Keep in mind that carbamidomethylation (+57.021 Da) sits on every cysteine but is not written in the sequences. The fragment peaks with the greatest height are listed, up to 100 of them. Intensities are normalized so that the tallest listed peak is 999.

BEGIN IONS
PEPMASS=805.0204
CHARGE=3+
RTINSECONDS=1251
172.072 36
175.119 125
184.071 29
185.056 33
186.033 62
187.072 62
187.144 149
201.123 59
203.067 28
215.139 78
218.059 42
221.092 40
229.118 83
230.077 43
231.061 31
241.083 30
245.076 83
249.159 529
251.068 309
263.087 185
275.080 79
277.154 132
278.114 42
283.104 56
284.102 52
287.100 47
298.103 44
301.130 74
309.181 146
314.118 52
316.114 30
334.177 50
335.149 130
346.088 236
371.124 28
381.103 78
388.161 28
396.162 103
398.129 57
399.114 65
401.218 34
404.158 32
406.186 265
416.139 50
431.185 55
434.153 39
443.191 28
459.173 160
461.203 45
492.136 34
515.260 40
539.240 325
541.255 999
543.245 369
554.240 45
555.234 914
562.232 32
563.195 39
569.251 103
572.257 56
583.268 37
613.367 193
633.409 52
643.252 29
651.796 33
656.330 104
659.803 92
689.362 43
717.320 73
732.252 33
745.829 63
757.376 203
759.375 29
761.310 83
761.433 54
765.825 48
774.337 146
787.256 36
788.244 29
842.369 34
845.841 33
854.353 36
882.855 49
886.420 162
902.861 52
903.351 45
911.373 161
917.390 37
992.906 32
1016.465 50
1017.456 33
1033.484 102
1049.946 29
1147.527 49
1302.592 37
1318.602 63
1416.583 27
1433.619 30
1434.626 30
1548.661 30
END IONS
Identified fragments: 175.119 [y1] | 335.149 [y2] | 406.186 [y3] | 543.245 [y4] | 656.330 [y5] | 659.803 [y11^2] | 757.376 [y6] | 886.420 [y7] | 1016.465 [y8-NH3] | 1033.484 [y8] | 1147.527 [y9] | 1318.602 [y11]
Proposed sequence: PFIYGGCEGNGNNFETLHACR [99%]
Molecular formula: C103H149N31O33S2; Calculated monoisotopic mass: 2412.0375 Da; Precursor error: +0.8 ppm; Explained intensity: 18%; Bonds covered: 10 of 20; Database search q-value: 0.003; Termini: one end was not made by the enzyme

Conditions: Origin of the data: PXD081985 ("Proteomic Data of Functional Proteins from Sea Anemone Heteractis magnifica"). Recorded for this sample: organism: Heteractis magnifica; material: tentacle tissue. enzyme=trypsin. Fragmentation: HCD; instrument: Q Exactive.